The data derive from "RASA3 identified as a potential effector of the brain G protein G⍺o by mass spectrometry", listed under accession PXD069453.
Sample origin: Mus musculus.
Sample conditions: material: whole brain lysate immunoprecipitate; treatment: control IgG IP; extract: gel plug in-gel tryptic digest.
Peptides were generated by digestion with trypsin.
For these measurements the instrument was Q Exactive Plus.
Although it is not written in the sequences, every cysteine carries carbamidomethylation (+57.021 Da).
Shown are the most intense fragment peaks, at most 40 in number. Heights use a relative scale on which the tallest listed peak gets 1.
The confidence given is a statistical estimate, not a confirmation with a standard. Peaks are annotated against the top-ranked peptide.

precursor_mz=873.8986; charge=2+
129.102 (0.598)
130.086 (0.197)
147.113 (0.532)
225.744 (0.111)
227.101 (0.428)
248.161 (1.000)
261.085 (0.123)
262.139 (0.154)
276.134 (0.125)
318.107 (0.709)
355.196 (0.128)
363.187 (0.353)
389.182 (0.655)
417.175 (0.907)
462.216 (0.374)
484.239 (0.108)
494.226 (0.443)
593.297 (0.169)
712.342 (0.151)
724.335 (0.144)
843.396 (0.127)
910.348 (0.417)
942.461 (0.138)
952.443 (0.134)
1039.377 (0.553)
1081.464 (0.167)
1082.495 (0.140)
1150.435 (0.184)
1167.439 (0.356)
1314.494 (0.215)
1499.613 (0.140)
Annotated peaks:
- y1-H2O, 129.102
- y1-NH3, 130.086
- y1, 147.113
- y2, 248.161
- internal PEK, 355.196
- y3, 363.187
- internal EPEK, 484.239
- y4, 494.226
- y5, 593.297
- y6, 724.335
- y8, 952.443
Matches:
- (-17.03)-QAEPEKEDIMVMDTK [confident, 98%]
Modified residues: cyclisation to pyroglutamate on the N-terminus
Monoisotopic mass: 1745.7852 Da
Error: -1.5 ppm
Intensity explained: 38%
Bonds covered: 7 of 14
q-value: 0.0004
Protein match: Inositol 1,4,5-trisphosphate-gated calcium channel ITPR1 (Itpr1, P11881)
Residues whose order the peaks leave open: Q1-E7, D8-I9